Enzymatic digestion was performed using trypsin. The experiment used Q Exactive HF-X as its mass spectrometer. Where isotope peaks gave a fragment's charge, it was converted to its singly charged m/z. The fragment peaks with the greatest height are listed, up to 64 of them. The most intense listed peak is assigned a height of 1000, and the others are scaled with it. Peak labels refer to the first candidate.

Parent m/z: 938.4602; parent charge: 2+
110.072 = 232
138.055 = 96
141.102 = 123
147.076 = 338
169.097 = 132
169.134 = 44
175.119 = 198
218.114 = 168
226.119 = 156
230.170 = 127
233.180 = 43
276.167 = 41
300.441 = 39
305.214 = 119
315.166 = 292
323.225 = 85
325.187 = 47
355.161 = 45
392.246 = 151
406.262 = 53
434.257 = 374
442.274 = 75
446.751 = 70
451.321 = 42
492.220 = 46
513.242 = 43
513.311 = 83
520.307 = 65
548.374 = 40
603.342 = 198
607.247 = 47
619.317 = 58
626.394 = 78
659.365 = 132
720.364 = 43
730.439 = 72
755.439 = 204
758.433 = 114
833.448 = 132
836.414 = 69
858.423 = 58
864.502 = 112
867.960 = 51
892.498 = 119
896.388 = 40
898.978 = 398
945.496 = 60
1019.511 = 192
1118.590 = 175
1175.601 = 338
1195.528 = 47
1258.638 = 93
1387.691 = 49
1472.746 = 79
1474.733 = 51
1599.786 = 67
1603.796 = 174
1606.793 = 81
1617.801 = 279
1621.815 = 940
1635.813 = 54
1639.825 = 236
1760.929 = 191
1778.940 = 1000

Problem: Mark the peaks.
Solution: y(1) +R at 175.119, y(2) +T at 276.167, y(5) +TQN at 619.317, y(6) +T at 720.364, y(7) +L at 833.448, y(9) +GE at 1019.511, y(10) +V at 1118.590, y(11) +G at 1175.601, b(1) +(tmtpro)-S at 392.246, b(2) +Q at 520.307, y(12)-H3PO4 at 1258.638, b(3)-H3PO4 at 603.342, b(7)-H3PO4 at 945.496, intact tag at 305.214

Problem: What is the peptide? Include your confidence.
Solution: (tmtpro)-SQT(ph)GVGELTTQNTR
Reliability: 99%
Other candidates: n/a

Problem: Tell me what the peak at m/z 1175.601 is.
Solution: m/z 1175.601: y(11), the last 11 residues (GVGELTTQNTR), charge 1+.

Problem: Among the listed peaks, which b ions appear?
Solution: b1 and b2.

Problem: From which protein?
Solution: Exocyst complex component 4 (EXOC4, Q96A65), residues 935 to 948.

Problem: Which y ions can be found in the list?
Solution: y1, y2, y5, y6, y7, y9, y10 and y11.